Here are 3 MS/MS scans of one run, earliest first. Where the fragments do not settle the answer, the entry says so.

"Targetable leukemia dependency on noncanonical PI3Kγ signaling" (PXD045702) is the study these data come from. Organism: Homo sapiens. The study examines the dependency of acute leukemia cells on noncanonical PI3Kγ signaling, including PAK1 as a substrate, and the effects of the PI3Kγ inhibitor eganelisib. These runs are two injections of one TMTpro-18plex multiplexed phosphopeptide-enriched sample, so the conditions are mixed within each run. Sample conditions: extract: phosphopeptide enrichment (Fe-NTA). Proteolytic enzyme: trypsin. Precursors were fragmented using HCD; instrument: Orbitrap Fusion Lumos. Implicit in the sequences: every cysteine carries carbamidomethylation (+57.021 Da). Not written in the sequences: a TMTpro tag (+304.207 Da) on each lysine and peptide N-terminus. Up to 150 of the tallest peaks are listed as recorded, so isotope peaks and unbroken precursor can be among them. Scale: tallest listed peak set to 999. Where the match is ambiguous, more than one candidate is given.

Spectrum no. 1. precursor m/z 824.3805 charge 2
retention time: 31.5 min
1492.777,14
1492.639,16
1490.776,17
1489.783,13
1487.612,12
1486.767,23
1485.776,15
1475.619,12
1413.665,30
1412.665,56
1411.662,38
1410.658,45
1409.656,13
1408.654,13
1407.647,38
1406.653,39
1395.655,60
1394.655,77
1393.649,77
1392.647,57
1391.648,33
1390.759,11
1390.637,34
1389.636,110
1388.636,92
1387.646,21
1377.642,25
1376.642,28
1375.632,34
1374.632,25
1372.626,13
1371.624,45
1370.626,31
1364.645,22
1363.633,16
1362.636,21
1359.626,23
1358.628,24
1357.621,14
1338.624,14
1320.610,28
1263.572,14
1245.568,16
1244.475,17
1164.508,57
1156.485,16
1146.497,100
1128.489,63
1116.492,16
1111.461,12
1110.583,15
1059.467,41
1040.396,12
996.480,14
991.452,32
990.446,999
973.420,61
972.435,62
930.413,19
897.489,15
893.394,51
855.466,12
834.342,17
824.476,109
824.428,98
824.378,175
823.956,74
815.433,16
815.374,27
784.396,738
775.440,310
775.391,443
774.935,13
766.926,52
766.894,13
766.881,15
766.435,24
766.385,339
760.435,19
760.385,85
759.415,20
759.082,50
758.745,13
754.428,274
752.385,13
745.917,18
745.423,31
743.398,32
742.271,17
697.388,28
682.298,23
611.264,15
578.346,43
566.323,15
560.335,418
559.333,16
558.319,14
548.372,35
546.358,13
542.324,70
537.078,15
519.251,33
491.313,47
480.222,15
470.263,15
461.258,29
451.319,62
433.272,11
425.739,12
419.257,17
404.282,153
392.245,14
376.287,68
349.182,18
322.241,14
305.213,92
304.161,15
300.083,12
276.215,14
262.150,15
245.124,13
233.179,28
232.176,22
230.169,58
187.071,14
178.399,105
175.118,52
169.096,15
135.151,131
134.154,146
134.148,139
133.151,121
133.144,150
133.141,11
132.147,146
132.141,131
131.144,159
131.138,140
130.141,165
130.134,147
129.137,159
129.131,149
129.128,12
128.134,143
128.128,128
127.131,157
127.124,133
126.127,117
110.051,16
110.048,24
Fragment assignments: tag reporter (126.127), tag reporter (127.124), tag reporter (127.131), tag reporter (128.128), tag reporter (128.134), tag reporter (129.128), tag reporter (129.131), tag reporter (129.137), tag reporter (130.134), tag reporter (130.141), tag reporter (131.138), tag reporter (131.144), tag reporter (132.141), tag reporter (132.147), tag reporter (133.141), tag reporter (133.144), tag reporter (133.151), tag reporter (134.148), tag reporter (134.154), tag reporter (135.151), y1 (175.118), y2-NH3 (245.124), y2 (262.150), intact tag (305.213), y3 (349.182), a1 (376.287), b1 (404.282), y4 (480.222), b2 (491.313), b3-H3PO4 (560.335), y5 (611.264), y6 (682.298), p-H3PO4^2+ (775.391), p-H2O^2+ (815.374), p^2+ (824.378), y8 (893.394), y9-H2O (972.435), y9-NH3 (973.420), y9 (990.446), y9 iso1 (991.452), y10-H3PO4 (1059.467), y11-H3PO4 (1146.497), y11 (1244.475)
Candidates, best first:
#1 VSS(+79.97)PPNAMMSSR [99%]
Elemental formula: C58[13C]7H112N17[15N]2O24PS2; Share of listed intensity explained: 54%; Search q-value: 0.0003

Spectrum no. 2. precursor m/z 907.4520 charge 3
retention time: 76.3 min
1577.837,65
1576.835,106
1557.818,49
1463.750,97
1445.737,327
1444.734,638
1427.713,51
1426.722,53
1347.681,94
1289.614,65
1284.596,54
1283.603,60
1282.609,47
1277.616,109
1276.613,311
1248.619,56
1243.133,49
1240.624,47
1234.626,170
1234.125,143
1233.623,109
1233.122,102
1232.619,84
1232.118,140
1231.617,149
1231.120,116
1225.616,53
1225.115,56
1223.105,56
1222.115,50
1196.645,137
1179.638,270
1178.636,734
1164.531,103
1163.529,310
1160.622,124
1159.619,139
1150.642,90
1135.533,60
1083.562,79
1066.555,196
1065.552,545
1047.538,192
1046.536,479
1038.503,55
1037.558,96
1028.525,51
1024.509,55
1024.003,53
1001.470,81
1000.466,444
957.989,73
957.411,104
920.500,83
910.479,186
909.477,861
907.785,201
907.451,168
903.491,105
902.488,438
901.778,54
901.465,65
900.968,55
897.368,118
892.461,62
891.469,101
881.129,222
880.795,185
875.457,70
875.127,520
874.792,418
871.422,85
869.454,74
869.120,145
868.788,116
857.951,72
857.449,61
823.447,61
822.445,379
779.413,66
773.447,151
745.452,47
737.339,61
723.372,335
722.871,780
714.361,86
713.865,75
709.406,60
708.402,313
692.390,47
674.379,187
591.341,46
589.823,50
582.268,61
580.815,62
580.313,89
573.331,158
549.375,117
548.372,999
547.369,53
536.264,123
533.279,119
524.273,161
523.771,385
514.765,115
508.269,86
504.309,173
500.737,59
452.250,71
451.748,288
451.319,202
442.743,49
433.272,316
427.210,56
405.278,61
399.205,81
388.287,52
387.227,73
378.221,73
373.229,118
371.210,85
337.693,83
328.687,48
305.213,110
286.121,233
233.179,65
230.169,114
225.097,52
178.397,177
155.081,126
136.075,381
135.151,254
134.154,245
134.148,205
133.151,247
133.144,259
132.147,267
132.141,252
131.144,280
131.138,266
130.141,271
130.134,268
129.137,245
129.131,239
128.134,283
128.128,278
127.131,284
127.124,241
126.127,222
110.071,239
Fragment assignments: imm. H (110.071), tag reporter (126.127), tag reporter (127.124), tag reporter (127.131), tag reporter (128.128), tag reporter (128.134), tag reporter (129.131), tag reporter (129.137), tag reporter (130.134), tag reporter (130.141), tag reporter (131.138), tag reporter (131.144), tag reporter (132.141), tag reporter (132.147), tag reporter (133.144), tag reporter (133.151), tag reporter (134.148), tag reporter (134.154), tag reporter (135.151), imm. Y (136.075), int PG (155.081), int HS (225.097), int PGM (286.121), intact tag (305.213), int LPGM (399.205), a1 (405.278), b1 (433.272), y1 (451.319), b2 (504.309), y6-H2O^2+ (514.765), y6^2+ (523.771), y6^2+ iso1 (524.273), int PGMLH (536.264), y2 (548.372), y2 iso1 (549.375), b3-H2O (573.331), y7^2+ (580.313), y7^2+ iso1 (580.815), b3 (591.341), b4-H3PO4 (674.379), y3 (708.402), y3 iso1 (709.406), y10-H2O^2+ (713.865), y10-NH3^2+ (714.361), y10^2+ (722.871), y10^2+ iso1 (723.372), b5-H3PO4 (773.447), y11^2+ (779.413), y4 (822.445), y4 iso1 (823.447), b13-H3PO4^2+ (857.449), b13-H3PO4^2+ iso1 (857.951), b5 (871.422), p-H3PO4^3+ (874.792), p-H3PO4^3+ iso1 (875.127), p-H3PO4^3+ iso2 (875.457), y5-H2O (891.469), b14-H3PO4^2+ (900.968), b14-H3PO4^2+ iso1 (901.465), p-NH3^3+ (901.778), b6-H3PO4 (902.488), b6-H3PO4 iso1 (903.491), p^3+ (907.451), p^3+ iso1 (907.785), y5 (909.477), y5 iso1 (910.479), b15-H3PO4^2+ (957.989), b6 (1000.466), b6 iso1 (1001.470), y6-H2O (1028.525), y6 (1046.536), y6 iso1 (1047.538), b7-H3PO4 (1065.552), b7-H3PO4 iso1 (1066.555), a7 (1135.533), y7 (1159.619), y7 iso1 (1160.622), b7 (1163.529), b7 iso1 (1164.531), b8-H3PO4 (1178.636), b8-H3PO4 iso1 (1179.638), a8 (1248.619), b8 (1276.613), b8 iso1 (1277.616), y9 (1347.681), y10-H2O (1426.722), y10 (1444.734), y10 iso1 (1445.737), b11-H3PO4 (1463.750), y11 (1557.818), b12-H3PO4 (1576.835), b12-H3PO4 iso1 (1577.837)
Candidates, best first:
#1 QAST(+79.97)VEYLPGMLHSNCPK [65%]
#2 QAS(+79.97)TVEYLPGMLHSNCPK [35%]

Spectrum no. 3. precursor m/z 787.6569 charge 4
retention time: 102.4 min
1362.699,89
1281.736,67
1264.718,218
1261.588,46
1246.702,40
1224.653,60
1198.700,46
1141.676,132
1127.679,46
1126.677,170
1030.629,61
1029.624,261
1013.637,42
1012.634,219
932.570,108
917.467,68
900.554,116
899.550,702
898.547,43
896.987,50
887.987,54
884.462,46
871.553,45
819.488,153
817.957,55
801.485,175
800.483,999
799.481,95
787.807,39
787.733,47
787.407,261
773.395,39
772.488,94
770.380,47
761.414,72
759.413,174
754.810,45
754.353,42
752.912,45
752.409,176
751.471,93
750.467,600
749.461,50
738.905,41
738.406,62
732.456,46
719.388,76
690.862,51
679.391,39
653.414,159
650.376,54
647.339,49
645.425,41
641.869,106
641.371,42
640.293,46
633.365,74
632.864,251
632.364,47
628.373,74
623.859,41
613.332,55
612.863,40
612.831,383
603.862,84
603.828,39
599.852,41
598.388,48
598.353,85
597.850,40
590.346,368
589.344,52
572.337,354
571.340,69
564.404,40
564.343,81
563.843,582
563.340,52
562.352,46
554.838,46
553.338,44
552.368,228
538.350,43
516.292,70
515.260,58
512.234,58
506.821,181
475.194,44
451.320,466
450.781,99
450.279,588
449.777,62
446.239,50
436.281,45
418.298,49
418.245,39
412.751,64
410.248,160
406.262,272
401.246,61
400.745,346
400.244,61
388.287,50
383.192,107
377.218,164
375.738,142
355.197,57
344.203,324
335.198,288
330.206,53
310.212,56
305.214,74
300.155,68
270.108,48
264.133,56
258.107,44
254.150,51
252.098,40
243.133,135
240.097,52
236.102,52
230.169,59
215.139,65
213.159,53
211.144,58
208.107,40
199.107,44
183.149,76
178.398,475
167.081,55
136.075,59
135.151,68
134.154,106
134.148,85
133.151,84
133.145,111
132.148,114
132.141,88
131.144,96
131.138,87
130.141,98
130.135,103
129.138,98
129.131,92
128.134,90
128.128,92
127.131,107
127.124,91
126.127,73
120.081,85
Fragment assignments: tag reporter (126.127), tag reporter (127.124), tag reporter (127.131), tag reporter (128.128), tag reporter (128.134), tag reporter (129.131), tag reporter (129.138), tag reporter (130.135), tag reporter (130.141), tag reporter (131.138), tag reporter (131.144), tag reporter (132.141), tag reporter (132.148), tag reporter (133.145), tag reporter (133.151), tag reporter (134.148), tag reporter (134.154), tag reporter (135.151), int PL-CO (183.149), int PT (199.107), int PL (211.144), int LV (213.159), int TI (215.139), int EQ-H2O (240.097), int LE (243.133), int EQ (258.107), int LEG (300.155), intact tag (305.214), int PLV (310.212), y4^2+ (375.738), b1 (406.262), y5-H3PO4^2+ (410.248), y1 (451.320), int S(+79.97)PPL (475.194), y2 (552.368), a3 (562.352), y8-H3PO4^2+ (563.843), y8-H3PO4^2+ iso1 (564.343), b3-H2O (572.337), b3 (590.346), y8-H2O^2+ (603.828), y8^2+ (612.831), y8^2+ iso1 (613.332), y9-H3PO4^2+ (647.339), y3 (653.414), y10-H3PO4^2+ (690.862), y4-H2O (732.456), y4 (750.467), y4 iso1 (751.471), a5 (772.488), b5 (800.483), b5 iso1 (801.485), y5-H3PO4 (819.488), a6 (871.553), b6 (899.550), b6 iso1 (900.554), y5 (917.467), y6-H3PO4 (932.570), b7 (1012.634), b7 iso1 (1013.637), y7-H3PO4 (1029.624), y7-H3PO4 iso1 (1030.629), y8-H3PO4 (1126.677), y8-H3PO4 iso1 (1127.679), b8 (1141.676), b9 (1198.700), y8 (1224.653), b10-H2O (1281.736)
Candidates, best first:
#1 TPSPLVLEGTIEQSS(+79.97)PPLS(+79.97)PTTK [95%]
Elemental formula: C121[13C]14H227N27[15N]4O49P2; Share of listed intensity explained: 58%